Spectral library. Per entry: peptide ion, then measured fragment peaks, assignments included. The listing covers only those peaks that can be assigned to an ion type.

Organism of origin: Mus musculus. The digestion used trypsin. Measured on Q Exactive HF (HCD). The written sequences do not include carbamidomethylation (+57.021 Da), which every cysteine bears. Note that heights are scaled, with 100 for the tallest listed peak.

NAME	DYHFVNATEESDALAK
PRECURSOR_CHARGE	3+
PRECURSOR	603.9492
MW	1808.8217
Peak	mass/charge	INTENSITY	annotation
1	129.103	100	y1-H2O+
2	416.157	61	b3+
3	110.072	55	imm(H)
4	120.081	46	imm(F)
5	147.113	41	y1+
6	136.076	38	imm(Y)
7	218.150	30	y2+
8	130.087	29	y1-NH3+
9	563.225	29	b4+
10	662.294	24	b5+
11	213.087	24	internal TE-H2O
12	733.374	22	y7+
13	274.104	19	internal SDA
14	776.340	17	b6+
15	398.147	17	b3-H2O+
16	231.097	17	internal TE
17	402.271	16	y4+
18	331.234	15	y3+
19	862.414	14	y8+
20	201.124	12	y2-NH3+
21	285.135	12	internal HF
22	847.375	10	b7+
23	517.298	10	y5+
24	251.103	10	a2+
Confidence: 0.99